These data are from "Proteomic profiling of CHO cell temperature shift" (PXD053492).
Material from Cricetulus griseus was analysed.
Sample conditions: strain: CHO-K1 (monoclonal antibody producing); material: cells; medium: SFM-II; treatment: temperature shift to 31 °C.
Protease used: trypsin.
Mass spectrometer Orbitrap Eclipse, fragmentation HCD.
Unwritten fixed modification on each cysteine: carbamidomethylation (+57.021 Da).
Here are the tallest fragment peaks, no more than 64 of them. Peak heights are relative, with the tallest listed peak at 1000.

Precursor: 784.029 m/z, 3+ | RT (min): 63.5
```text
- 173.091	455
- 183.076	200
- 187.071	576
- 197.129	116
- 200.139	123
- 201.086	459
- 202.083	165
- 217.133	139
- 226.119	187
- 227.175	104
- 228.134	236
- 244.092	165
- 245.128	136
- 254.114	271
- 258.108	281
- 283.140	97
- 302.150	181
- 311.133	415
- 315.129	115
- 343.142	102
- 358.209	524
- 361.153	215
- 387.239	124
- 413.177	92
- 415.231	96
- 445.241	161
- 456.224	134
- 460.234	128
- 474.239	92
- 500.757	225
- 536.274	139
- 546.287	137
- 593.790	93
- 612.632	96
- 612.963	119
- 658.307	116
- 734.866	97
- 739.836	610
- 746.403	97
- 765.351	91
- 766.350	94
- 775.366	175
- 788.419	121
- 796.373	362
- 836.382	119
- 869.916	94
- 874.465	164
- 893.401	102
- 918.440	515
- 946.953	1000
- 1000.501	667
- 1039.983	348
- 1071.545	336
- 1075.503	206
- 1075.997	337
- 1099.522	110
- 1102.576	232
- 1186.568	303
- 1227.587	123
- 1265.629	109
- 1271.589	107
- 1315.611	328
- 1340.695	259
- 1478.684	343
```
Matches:
* EAAGEGPFLYEDAPDNKTSPGGK, confident
Chemical formula: C102H152N26O38
Calculated monoisotopic mass: 2349.0761 Da
Explained intensity: 72%
Bonds covered: 15 of 22
Precursor neutral mass: 2349.065 Da
Order not fixed by the main ion series: E1-A2, G4-E5, P14-D15, N16-K17, P20-K23
Fragment matches: 358.209 y4+ | 445.241 y5+ +S | 546.287 y6+ +T | 788.419 y8+ +NK | 1000.501 y10+ +PD | 500.757 y10++ | 1071.545 y11+ +A | 536.274 y11++ | 1186.568 y12+ +D | 593.790 y12++ | 1315.611 y13+ +E | 658.307 y13++ | 1478.684 y14+ +Y | 739.836 y14++ | 796.373 y15++ +L | 869.916 y16++ +F | 918.440 y17++ +P | 946.953 y18++ +G | 1039.983 y20++ +GE | 1075.503 y21++ +A | 201.086 b2+ +EA | 183.076 b2-H2O+ | 254.114 b3-H2O+ | 311.133 b4-H2O+ | 173.091 a2+ | 187.071 GE internal | 217.133 PF-CO internal | 244.092 GEG internal | 245.128 PF internal | 258.108 AGE internal | 302.150 GPF internal | 315.129 AGEG internal | 415.231 GPFL internal | 1075.997 y21++ 13C
Probably mixed in: SNTYDLQESNVGLK (2+), giving 202.083 b2+ | 746.403 y7+ | 874.465 y8+ | 1102.576 y10+ | 1265.629 y11+